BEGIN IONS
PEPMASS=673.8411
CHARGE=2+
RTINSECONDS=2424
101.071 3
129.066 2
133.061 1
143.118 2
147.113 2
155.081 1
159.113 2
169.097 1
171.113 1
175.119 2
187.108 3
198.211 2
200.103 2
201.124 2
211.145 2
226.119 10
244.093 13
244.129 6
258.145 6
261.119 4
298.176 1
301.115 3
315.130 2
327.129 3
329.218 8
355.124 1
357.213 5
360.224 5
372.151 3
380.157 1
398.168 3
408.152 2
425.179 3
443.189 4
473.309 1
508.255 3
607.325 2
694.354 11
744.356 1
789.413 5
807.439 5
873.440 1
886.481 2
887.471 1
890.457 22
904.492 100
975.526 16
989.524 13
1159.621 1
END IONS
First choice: AGDQAPLSVTMTR, probability 99%
Mods: none; Elemental formula: C55H95N17O20S; Precursor error: +1.2 ppm; Intensity explained: 62%; Residues whose order the peaks leave open: A1-G2, T10-T12
Peak assignments:
mz,ion
101.07,a2
129.07,b2
169.10,internal AP
175.12,y1
200.10,internal QA
201.12,internal LS
211.15,internal PL
244.09,b3
298.18,internal PLS
301.12,internal GDQ
315.13,internal DQA
355.12,b4-17
372.15,b4
425.18,b5-18
443.19,b5
508.26,y4
607.33,y5
694.35,y6
807.44,y7
886.48,y8-18
887.47,y8-17
904.49,y8
975.53,y9
Probable second peptide in the scan: VSGLVTDNSINVK (2+), giving y1 147.11, b2 187.11, b3 244.13, b4 357.21, y3 360.22, y4 473.31, y7 789.41, y8 890.46, y9 989.52

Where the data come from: Material from Schistosoma mansoni was analysed. Sample conditions: material: esophageal fragment; time: adult, 45 days after mouse infection. Proteolysis was carried out with trypsin.